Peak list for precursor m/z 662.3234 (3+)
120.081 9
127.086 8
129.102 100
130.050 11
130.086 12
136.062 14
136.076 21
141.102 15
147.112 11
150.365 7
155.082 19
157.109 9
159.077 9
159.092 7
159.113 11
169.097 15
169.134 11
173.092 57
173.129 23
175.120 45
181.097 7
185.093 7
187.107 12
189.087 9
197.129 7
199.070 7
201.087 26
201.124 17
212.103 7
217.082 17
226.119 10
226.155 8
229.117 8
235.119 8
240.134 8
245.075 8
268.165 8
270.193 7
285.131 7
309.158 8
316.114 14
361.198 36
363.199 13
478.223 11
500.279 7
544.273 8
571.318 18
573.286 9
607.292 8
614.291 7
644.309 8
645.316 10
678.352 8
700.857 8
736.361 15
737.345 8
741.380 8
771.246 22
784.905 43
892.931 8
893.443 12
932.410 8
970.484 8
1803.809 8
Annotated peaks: y1 (175.12), y4 (500.28), y5 (571.32), y13^2 (700.86), y15^2 (784.91), y17^2 (892.93), b2 (201.09), b3 (316.11), y1-H2O (157.11), a2 (173.09), int(PAV) (268.17)
Candidate peptides:
1. AEDTPAVSRTEAGEAPVER, very likely
Elemental formula: C81H133N25O33
Theoretical neutral mass: 1983.9498 Da
Error: -0.7 ppm
Share of listed intensity explained: 26%
Measured neutral mass: 1983.948 Da
Residues the ladder does not order: A1-E2, P5-A6, V7-E14, P16-E18

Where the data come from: Conditions of this sample: material: conidial surface peptides (trypsin shaving); medium: potato dextrose agar. Digestion protease: trypsin. Spectra were acquired on Q Exactive HF.